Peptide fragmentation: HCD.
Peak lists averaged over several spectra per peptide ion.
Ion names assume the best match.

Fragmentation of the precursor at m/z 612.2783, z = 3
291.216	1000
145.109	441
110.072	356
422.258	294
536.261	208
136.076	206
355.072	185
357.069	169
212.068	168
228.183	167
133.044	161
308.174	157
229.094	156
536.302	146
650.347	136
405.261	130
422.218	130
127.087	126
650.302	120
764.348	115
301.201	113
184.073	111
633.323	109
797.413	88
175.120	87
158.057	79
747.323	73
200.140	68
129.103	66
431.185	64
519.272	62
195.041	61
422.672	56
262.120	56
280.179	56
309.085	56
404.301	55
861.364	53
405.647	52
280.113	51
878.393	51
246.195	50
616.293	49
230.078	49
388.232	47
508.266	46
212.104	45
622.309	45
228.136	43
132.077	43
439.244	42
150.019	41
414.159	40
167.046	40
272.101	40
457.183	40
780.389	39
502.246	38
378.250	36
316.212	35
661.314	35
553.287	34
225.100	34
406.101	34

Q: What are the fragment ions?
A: 133.044 [Imm-C(cam)], 136.076 [Imm-Y], 145.109 [tag ion], 229.094 [internal NN], 262.120 [internal FN], 280.179 [a1], 291.216 [y1], 308.174 [b1], 422.218 [b2], 422.258 [y2], 457.183 [internal NNNN], 508.266 [a3], 519.272 [y3-NH3], 536.261 [b3], 536.302 [y3], 622.309 [a4], 633.323 [y4-NH3], 650.302 [b4], 650.347 [y4], 747.323 [b5-NH3], 764.348 [b5], 780.389 [y5-NH3], 797.413 [y5], 861.364 [b6-NH3], 878.393 [b6]

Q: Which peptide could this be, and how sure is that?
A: [+144.1021]-YNNNNNC[+57.0215]FNNMK[+144.1021] (near certain)

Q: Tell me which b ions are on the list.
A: b1, b2, b3, b4, b5 and b6.